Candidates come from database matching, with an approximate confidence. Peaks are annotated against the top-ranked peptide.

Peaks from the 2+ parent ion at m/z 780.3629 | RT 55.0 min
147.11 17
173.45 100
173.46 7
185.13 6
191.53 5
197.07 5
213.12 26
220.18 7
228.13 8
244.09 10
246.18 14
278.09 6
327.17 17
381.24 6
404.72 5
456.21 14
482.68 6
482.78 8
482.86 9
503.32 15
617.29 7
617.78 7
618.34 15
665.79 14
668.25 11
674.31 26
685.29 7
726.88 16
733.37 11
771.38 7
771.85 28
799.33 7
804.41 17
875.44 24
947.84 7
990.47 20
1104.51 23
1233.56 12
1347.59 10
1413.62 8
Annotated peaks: 147.11 [y1], 246.18 [y2], 503.32 [y4], 618.34 [y5], 733.37 [y6], 804.41 [y7], 875.44 [y8], 990.47 [y9], 1104.51 [y10], 1233.56 [y11], 617.29 [y11²⁺], 1347.59 [y12], 674.31 [y12²⁺], 213.12 [b2], 327.17 [b3], 456.21 [b4], 1413.62 [b13], 665.79 [y12-NH3²⁺], 668.25 [b6-NH3], 185.13 [a2], 771.85 [p-NH3²⁺], 228.13 [internal LN], 244.09 [internal NE], 617.78 [y11²⁺+i]
Candidates, best first:
1. (fo)-ALNENDAADDKEVK (good, 85%)
2. something unlisted (speculative, 15%)
Modified residues: formylation on the N-terminus | Molecular formula: C63H102N18O28 | Calculated mass: 1558.7111 Da | Precursor mass error: +0.1 ppm | Backbone bonds with an ion: 11 of 13 | Order not shown by the fragments: A1-L2, K11-E12

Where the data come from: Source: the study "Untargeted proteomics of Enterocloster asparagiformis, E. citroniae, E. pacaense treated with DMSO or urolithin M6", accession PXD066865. Anaerobic cultures treated 4 h with 50 µM urolithin M6 or DMSO; cells pelleted, PBS-washed, sonicated in Tris/NaCl lysis buffer with protease inhibitors; soluble proteins analysed by untargeted LC-MS/MS on an Orbitrap Fusion. Sample conditions: material: cell lysate; treatment: vehicle (DMSO); time: 4 h. Protein cleavage by trypsin. The spectra were recorded on Orbitrap Fusion.